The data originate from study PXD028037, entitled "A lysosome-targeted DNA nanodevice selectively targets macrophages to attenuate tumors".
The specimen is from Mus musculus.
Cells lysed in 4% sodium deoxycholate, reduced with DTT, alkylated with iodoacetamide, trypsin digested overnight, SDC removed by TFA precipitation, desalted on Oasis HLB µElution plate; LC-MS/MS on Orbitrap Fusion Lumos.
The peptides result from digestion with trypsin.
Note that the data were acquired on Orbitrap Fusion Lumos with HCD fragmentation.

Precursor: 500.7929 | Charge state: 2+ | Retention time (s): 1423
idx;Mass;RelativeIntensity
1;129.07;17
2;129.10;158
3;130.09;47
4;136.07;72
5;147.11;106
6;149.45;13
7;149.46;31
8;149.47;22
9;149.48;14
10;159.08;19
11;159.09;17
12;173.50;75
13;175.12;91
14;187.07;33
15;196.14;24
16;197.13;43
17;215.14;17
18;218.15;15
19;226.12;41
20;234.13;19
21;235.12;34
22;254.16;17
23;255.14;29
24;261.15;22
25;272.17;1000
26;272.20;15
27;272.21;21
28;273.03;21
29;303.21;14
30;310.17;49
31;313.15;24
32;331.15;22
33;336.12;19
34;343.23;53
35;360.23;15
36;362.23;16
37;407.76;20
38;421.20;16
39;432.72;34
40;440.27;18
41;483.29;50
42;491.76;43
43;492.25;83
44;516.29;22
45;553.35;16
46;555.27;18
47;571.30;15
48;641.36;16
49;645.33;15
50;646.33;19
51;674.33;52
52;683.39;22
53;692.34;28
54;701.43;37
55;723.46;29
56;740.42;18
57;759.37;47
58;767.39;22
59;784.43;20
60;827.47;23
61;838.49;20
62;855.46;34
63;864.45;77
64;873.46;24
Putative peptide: GEINKVVNK
P(correct): 90%
Also possible: none close
Mods: none | Molecular formula: C43H77N13O14 | Monoisotopic mass: 999.5713 Da | Error: -0.0 ppm | Matched intensity: 16% | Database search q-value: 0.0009 | Protein match: RuvB-like 1 (Ruvbl1, P60122) | Organism: Mus musculus
Peak annotations:
129.10: y1-H2O
130.09: y1-NH3
147.11: y1
159.08: a2
187.07: b2
261.15: y2
360.23: y3
407.76: y7++
641.36: b6
701.43: y6
740.42: b7